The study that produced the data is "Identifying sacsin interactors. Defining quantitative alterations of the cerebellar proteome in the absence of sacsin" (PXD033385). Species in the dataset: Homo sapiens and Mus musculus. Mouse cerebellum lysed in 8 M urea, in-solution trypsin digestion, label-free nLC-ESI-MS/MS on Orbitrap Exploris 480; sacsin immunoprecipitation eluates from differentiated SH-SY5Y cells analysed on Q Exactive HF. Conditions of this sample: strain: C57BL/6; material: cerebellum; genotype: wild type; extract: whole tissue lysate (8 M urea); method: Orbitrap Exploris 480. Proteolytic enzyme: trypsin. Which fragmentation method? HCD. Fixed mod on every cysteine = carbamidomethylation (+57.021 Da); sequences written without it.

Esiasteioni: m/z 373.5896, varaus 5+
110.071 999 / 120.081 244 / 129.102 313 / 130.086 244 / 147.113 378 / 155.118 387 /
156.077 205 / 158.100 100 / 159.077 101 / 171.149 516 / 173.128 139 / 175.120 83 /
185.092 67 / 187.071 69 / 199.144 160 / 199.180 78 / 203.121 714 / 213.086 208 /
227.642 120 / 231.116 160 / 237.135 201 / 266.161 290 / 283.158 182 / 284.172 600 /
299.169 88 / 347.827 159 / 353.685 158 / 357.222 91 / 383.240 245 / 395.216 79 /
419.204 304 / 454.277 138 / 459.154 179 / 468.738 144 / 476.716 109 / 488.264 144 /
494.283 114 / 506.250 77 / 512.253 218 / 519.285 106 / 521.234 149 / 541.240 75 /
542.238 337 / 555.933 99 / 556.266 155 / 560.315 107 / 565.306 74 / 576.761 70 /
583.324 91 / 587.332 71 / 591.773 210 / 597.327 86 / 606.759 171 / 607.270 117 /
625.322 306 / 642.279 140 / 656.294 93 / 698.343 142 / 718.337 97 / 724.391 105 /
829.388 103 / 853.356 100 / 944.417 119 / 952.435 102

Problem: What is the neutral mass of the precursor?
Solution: The value is 1862.912 Da, the product of (m/z − 1.00728) and 5.

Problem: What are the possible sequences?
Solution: VVMVTRHPDMDEAVHK
Probability: 99%

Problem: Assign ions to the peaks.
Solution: 110.071 is immonium H; 129.102 is y1-H2O+; 130.086 is y1-NH3+; 147.113 is y1+; 171.149 is a2+; 185.092 is internal PD-CO; 199.144 is b2+; 203.121 is internal VM-CO; 213.086 is internal PD; 227.642 is y4++; 231.116 is internal VM; 237.135 is internal VH; 266.161 is y2-H2O+; 283.158 is y5-H2O++; 284.172 is y2+; 347.827 is y9+++; 357.222 is internal VTR; 383.240 is y3+; 395.216 is internal TRH; 454.277 is y4+; 459.154 is internal PDMD; 488.264 is internal MVTR; 494.283 is internal VTRH; 506.250 is internal RHPD; 512.253 is y13+++; 521.234 is y9++; 555.933 is y14+++; 556.266 is y14+++ isotope; 565.306 is y5-H2O+; 583.324 is y5+; 698.343 is y6+; 718.337 is y12++; 829.388 is y7+; 944.417 is y8+